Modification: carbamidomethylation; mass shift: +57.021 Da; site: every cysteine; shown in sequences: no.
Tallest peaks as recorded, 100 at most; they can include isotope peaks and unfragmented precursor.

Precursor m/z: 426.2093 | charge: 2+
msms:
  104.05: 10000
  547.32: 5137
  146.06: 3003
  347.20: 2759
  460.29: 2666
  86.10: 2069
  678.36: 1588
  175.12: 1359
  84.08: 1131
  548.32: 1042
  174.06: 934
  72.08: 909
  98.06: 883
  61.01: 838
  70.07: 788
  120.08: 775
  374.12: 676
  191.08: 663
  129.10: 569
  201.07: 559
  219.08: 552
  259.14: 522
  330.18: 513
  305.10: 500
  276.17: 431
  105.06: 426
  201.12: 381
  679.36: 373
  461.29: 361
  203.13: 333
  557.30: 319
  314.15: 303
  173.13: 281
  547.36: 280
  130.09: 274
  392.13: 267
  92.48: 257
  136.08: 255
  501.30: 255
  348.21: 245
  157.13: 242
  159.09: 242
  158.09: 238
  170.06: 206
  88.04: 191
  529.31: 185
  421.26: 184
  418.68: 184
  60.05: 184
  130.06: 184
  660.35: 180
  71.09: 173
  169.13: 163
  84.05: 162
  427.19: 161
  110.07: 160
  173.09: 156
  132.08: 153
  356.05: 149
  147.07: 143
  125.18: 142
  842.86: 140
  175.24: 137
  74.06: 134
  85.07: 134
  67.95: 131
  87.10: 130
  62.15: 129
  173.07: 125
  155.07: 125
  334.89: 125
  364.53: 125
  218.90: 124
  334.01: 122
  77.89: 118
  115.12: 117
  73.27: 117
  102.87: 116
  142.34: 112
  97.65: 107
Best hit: (ac)-MMSLATR - confident
Modifications: acetylation on the N-terminus | Formula: C34H62N10O11S2 | Calculated mass: 850.4041 Da | Mass error: -0.1 ppm | Share of listed intensity explained: 75% | Protein: Cytochrome b-c1 complex subunit Rieske, mitochondrial (uqcrfs1, A0A8C4HR65) | Residues: 1-7 | Species: Dicentrarchus labrax | Measured neutral mass: 850.404 Da
Peaks accounted for: immonium S (60.05), immonium T (74.06), immonium L/I (86.10), immonium L/I M+1 (87.10), immonium M (104.05), immonium M M+1 (105.06), a1 (146.06), a1 M+1 (147.07), y1-NH3 (158.09), int AT (173.09), int SL-CO (173.13), b1 (174.06), y1 (175.12), int MS-CO (191.08), int MS-H2O (201.07), int SL (201.12), int MS (219.08), y2-NH3 (259.14), y2 (276.17), b2 (305.10), y3-NH3 (330.18), y3 (347.20), y3 M+1 (348.21), b3-H2O (374.12), b3 (392.13), y4 (460.29), y4 M+1 (461.29), y5-H2O (529.31), y5 (547.32), y5 M+1 (548.32), y6-H2O (660.35), y6 (678.36), y6 M+1 (679.36)

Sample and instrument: The sample was prepared from Dicentrarchus labrax. Experimental condition: material: liver; time: 85 days of feeding. The enzyme used for digestion was trypsin. The experiment used Q Exactive as its mass spectrometer.